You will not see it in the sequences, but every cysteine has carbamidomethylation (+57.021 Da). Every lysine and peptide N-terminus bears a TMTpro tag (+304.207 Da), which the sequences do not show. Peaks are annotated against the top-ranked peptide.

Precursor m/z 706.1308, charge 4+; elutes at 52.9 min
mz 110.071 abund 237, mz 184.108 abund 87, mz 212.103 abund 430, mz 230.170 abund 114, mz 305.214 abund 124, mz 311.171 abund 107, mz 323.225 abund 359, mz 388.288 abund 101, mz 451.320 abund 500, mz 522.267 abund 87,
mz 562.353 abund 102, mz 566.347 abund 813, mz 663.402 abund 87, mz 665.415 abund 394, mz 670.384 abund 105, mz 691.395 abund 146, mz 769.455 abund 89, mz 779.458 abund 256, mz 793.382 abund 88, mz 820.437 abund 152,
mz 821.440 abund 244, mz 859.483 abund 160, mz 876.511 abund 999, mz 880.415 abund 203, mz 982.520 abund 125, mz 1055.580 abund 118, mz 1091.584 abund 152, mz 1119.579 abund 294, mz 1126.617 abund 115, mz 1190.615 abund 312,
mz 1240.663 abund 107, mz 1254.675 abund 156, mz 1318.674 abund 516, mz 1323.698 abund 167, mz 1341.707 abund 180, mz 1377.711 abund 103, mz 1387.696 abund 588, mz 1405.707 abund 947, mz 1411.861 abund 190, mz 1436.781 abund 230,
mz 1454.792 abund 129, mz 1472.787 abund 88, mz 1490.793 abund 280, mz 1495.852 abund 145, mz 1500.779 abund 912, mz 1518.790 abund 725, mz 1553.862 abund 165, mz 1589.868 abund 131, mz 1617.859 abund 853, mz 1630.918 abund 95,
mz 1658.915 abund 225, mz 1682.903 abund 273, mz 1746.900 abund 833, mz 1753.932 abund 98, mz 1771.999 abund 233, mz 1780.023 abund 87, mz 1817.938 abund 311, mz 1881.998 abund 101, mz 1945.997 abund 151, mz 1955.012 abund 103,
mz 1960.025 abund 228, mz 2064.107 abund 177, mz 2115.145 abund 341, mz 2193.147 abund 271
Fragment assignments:
451.320 y1 +K
566.347 y2 +D
665.415 y3 +V
779.458 y4 +N
876.511 y5 +P
663.402 b4
982.520 b7 +TM(ox)A
1119.579 b8 +H
1190.615 b9 +A
1318.674 b10 +Q
1405.707 b11 +S
1518.790 b12 +L
1617.859 b13 +V
1746.900 b14 +E
1817.938 b15 +A
1945.997 b16 +Q
859.483 y5-NH3
1055.580 b8-CH4SO
1126.617 b9-CH4SO
1254.675 b10-CH4SO
1341.707 b11-CH4SO
1387.696 b11-H2O
1454.792 b12-CH4SO
1500.779 b12-H2O
1553.862 b13-CH4SO
1682.903 b14-CH4SO
1753.932 b15-CH4SO
1881.998 b16-CH4SO
1091.584 a8
1377.711 a11
1490.793 a12
1589.868 a13
184.108 int PN-CO
212.103 int PN
311.171 int PNV
110.071 immonium H
305.214 cleaved tag
Candidate sequences:
* SSLATM(ox)AHAQSLVEAQPNVDK [0.99]
Modifications: oxidation on M6
Elemental formula: C108[13C]14H203N29[15N]4O40S
Matched intensity: 74%
Bond coverage: 15 of 20
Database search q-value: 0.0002
From protein: 2-oxoglutarate dehydrogenase complex component E1 (Ogdh, Q5XI78)
Location: 102-122
Species: Rattus norvegicus
Stretches of unproven order: S1-A4, T5-A7

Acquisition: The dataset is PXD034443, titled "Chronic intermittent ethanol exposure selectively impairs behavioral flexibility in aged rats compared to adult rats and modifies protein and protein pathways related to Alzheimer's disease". Sample origin: Rattus norvegicus. Sample conditions: material: hippocampus; time: young adult (8 weeks old at start); tmt mix: ethanol gavage and water gavage rats; fraction: 23. Protease used: trypsin. The mass spectrometer was Q Exactive HF.